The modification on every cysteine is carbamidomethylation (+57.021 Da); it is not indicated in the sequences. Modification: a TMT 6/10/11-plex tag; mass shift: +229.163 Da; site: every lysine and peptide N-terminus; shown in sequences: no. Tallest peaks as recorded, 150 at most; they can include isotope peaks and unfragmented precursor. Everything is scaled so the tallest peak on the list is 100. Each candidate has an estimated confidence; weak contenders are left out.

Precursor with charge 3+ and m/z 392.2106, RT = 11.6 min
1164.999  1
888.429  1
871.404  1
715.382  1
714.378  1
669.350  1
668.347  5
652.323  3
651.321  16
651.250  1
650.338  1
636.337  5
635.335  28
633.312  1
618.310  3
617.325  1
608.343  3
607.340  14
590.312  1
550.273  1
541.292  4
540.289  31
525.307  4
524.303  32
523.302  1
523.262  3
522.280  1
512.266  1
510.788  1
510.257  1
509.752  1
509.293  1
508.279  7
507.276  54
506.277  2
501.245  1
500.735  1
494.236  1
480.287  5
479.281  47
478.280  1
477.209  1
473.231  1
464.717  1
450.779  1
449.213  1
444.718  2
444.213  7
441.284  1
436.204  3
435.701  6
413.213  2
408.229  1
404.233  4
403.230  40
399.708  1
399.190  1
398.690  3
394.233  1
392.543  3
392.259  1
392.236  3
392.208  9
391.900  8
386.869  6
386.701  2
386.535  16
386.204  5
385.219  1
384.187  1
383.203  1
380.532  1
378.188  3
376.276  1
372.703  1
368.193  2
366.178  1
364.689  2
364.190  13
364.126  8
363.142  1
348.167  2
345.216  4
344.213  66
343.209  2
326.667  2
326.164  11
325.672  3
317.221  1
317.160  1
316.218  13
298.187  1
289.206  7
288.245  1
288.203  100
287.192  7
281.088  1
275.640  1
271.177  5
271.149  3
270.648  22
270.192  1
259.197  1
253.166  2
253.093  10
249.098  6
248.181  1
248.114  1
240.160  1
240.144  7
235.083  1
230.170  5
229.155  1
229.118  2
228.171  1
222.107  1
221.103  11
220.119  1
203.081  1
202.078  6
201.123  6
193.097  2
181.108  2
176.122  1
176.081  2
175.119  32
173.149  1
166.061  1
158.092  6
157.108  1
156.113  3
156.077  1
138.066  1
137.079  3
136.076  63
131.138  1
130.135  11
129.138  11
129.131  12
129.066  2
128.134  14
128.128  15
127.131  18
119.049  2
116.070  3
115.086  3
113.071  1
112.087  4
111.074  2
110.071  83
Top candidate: GGYQHDLR
Confidence in the match: 99%
Theoretical neutral mass: 1173.6094 Da
Mass error: +0.5 ppm
Intensity explained: 83%
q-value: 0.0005
Neutral mass: 1173.610 Da
Identified fragments: 110.071 is imm. H; 111.074 is imm. H 13C; 112.087 is imm. R-NH3; 127.131 is reporter; 128.128 is reporter; 128.134 is reporter; 129.131 is reporter; 129.138 is reporter; 130.135 is reporter; 131.138 is reporter; 136.076 is imm. Y; 137.079 is imm. Y 13C; 157.108 is y1-H2O; 158.092 is y1-NH3; 175.119 is y1; 176.122 is y1 13C; 201.123 is internal-DL-CO; 229.118 is internal-DL; 230.170 is whole tag; 253.093 is internal-HD; 259.197 is a1; 270.192 is y2-H2O; 270.648 is y4++; 271.149 is y4++ 13C; 271.177 is y2-NH3; 287.192 is b1; 288.203 is y2; 289.206 is y2 13C; 316.218 is a2; 317.221 is a2 13C; 325.672 is y5-H2O++; 326.164 is y5-NH3++; 326.667 is y5-NH3++ 13C; 344.213 is b2; 345.216 is b2 13C; 366.178 is internal-HDL; 378.188 is b5-NH3++; 385.219 is y3-H2O; 386.204 is p-H2O+++; 386.535 is p-NH3+++; 386.869 is p-NH3+++ 13C; 392.208 is p+++; 392.543 is p+++ 13C; 403.230 is y3; 404.233 is y3 13C; 435.701 is b6-NH3++; 436.204 is b6-NH3++ 13C; 444.213 is b6++; 444.718 is b6++ 13C; 479.281 is a3; 480.287 is a3 13C; 494.236 is internal-QHDL; 507.276 is b3; 508.279 is b3 13C; 522.280 is y4-H2O; 523.262 is y4-NH3; 540.289 is y4; 541.292 is y4 13C; 607.340 is a4; 608.343 is a4 13C; 617.325 is b4-H2O; 618.310 is b4-NH3; 635.335 is b4; 636.337 is b4 13C; 650.338 is y5-H2O; 651.321 is y5-NH3; 652.323 is y5-NH3 13C; 668.347 is y5; 669.350 is y5 13C; 871.404 is y7-NH3; 888.429 is y7

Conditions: Biological source: Chryseobacterium sp. P567. The peptides result from digestion with trypsin. Fragmentation: HCD; instrument: Orbitrap Exploris 480.